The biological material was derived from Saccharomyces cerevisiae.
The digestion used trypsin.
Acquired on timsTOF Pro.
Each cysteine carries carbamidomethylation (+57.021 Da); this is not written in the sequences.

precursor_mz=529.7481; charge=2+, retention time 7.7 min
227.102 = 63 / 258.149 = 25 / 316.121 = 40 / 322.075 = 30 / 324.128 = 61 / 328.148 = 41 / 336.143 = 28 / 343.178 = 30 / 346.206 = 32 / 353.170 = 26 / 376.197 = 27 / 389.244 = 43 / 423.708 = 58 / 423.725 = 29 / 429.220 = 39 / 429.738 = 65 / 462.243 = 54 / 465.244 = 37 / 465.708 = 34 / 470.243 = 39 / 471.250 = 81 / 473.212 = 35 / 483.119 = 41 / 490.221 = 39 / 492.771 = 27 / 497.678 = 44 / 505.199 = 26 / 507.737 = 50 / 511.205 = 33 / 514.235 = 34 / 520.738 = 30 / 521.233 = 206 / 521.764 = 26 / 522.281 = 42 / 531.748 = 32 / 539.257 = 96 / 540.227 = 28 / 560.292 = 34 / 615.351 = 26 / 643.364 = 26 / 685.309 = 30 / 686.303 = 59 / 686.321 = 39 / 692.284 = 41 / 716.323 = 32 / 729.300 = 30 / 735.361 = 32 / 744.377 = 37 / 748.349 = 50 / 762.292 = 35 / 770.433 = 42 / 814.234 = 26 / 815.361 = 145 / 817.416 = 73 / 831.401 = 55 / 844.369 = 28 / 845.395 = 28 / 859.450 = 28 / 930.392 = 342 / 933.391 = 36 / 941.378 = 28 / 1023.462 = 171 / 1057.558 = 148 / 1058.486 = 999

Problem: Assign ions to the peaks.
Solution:
376.197,y3
539.257,y4
686.321,y5
815.361,y6
930.392,y7
465.708,y7^2
227.102,b2-NH3
520.738,prec-H2O^2
521.233,prec-NH3^2
1058.486,prec

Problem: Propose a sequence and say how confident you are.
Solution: KDEFYNSR
Probability: 0.99

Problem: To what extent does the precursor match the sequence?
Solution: m/z calculated: 529.7487. Resulting error: -1.2 ppm.

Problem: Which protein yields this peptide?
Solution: Vacuolar segregation protein 7 (VAC7, P53950), residues 716 to 723.

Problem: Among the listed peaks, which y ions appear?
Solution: y3, y4, y5, y6 and y7.

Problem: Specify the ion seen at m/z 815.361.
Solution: m/z 815.361: y6, the last 6 residues (EFYNSR), charge 1+.